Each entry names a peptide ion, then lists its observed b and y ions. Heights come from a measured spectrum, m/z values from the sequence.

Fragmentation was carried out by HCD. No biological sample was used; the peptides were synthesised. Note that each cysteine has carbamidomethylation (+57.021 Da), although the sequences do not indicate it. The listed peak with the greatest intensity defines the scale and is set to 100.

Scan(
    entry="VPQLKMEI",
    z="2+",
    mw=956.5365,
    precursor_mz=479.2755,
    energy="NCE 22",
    peaks=[(132.102, 3, "y1+"), (197.128, 6, "b2+"), (261.145, 1, "y2+"), (325.187, 2, "b3+"), (381.215, 2, "y6++"), (392.185, 1, "y3+"), (413.728, 5, "b7++"), (429.741, 100, "y7++"), (438.271, 1, "b4+"), (520.280, 2, "y4+"), (566.366, 1, "b5+"), (633.364, 5, "y5+"), (697.407, 1, "b6+"), (761.423, 9, "y6+"), (826.449, 4, "b7+"), (858.475, 7, "y7+")]
)

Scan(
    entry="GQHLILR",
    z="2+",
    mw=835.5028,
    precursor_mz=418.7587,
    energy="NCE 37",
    peaks=[(175.119, 87, "y1+"), (186.087, 13, "b2+"), (288.203, 22, "y2+"), (323.146, 19, "b3+"), (326.219, 28, "y5++"), (401.287, 64, "y3+"), (514.371, 100, "y4+"), (549.314, 5, "b5+"), (651.430, 50, "y5+")]
)

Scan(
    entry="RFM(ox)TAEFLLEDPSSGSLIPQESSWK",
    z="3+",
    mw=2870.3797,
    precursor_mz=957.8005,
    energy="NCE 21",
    peaks=[(431.209, 7, "y7++"), (506.750, 6, "b8++"), (507.256, 8, "y4+"), (563.292, 4, "b9++"), (627.813, 3, "b10++"), (751.878, 18, "y14++"), (861.410, 100, "y7+"), (899.408, 10, "b7+"), (949.454, 29, "b17++"), (974.494, 22, "y8+"), (1005.996, 13, "b18++"), (1012.492, 13, "b8+"), (1125.576, 8, "b9+"), (1254.619, 8, "b10+"), (1369.646, 15, "b11+"), (1502.749, 5, "y14+")]
)

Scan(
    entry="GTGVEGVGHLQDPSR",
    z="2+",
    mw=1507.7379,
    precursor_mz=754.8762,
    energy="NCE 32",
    peaks=[(159.076, 2, "b2+"), (175.119, 7, "y1+"), (216.098, 3, "b3+"), (262.151, 1, "y2+"), (315.166, 6, "b4+"), (359.204, 100, "y3+"), (426.720, 3, "y7++"), (444.209, 3, "b5+"), (455.230, 6, "y8++"), (474.231, 9, "y4+"), (501.230, 2, "b6+"), (504.765, 2, "y9++"), (533.275, 12, "y10++"), (597.797, 10, "y11++"), (600.299, 2, "b7+"), (602.289, 13, "y5+"), (647.331, 4, "y12++"), (657.320, 1, "b8+"), (675.842, 11, "y13++"), (715.373, 16, "y6+"), (726.365, 2, "y14++"), (794.379, 8, "b9+"), (852.432, 13, "y7+"), (907.463, 6, "b10+"), (909.454, 47, "y8+"), (1008.522, 7, "y9+"), (1035.522, 4, "b11+"), (1065.544, 25, "y10+"), (1150.549, 23, "b12+"), (1194.586, 22, "y11+"), (1293.655, 1, "y12+"), (1334.634, 1, "b14+"), (1350.676, 2, "y13+")]
)